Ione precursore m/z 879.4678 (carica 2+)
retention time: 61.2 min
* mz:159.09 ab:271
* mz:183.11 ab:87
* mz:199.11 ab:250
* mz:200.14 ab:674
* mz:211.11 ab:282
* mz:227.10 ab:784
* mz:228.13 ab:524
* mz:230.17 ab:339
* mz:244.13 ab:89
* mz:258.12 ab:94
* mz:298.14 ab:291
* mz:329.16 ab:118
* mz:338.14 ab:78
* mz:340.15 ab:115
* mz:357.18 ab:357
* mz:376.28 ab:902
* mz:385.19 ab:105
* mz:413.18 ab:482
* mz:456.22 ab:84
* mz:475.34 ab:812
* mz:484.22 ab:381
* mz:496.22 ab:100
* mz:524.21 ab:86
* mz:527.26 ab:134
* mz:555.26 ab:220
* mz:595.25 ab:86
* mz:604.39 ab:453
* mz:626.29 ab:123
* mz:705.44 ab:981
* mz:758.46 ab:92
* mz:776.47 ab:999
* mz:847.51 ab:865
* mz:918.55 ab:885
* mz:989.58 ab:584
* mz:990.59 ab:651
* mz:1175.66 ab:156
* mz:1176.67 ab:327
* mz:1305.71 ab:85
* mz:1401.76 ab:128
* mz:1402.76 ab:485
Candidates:
#1 NLEPEWAAAATEVK[+229.1629] (0.99)
Mods: a TMT 6/10/11-plex tag on K14; Formula: C76[13C]4H125N18[15N]O25; Monoisotopic mass: 1756.9199 Da; Protein match: Protein disulfide-isomerase A6 (Pdia6, Q922R8); Residues: 195-208; Protein's organism: Mus musculus; Neutral mass: 1756.921 Da; Order taken from the database: N1-L2, P4-E5
Ions assigned: 159.09 is W immonium; 199.11 is int. EP-CO; 200.14 is a2; 211.11 is b2-NH3; 227.10 is int. EP; 228.13 is b2; 230.17 is cleaved tag; 244.13 is int. AAT; 258.12 is int. WA; 329.16 is int. WAA; 340.15 is b3-NH3; 357.18 is b3; 376.28 is y1; 413.18 is int. PEW; 475.34 is y2; 484.22 is int. PEWA; 555.26 is int. PEWAA; 604.39 is y3; 626.29 is int. PEWAAA; 705.44 is y4; 758.46 is y5-H2O; 776.47 is y5; 847.51 is y6; 918.55 is y7; 989.58 is y8; 990.59 is y8 isotope; 1175.66 is y9; 1401.76 is y11

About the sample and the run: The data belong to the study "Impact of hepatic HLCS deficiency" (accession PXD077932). Sampled organism(s): Mus musculus. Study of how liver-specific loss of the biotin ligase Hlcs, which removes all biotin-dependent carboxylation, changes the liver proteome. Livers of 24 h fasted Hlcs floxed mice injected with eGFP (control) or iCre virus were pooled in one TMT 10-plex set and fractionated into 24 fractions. Recorded for this sample: run type: fraction series; material: liver; genotype: Hlcs floxed; time: 24 h fasted; tmt mix: eGFP-injected control and iCre-injected Hlcs liver knockout; fraction: 23. Enzyme used for proteolysis: trypsin. Tandem mass spectra were obtained on Orbitrap Fusion Lumos by means of HCD fragmentation.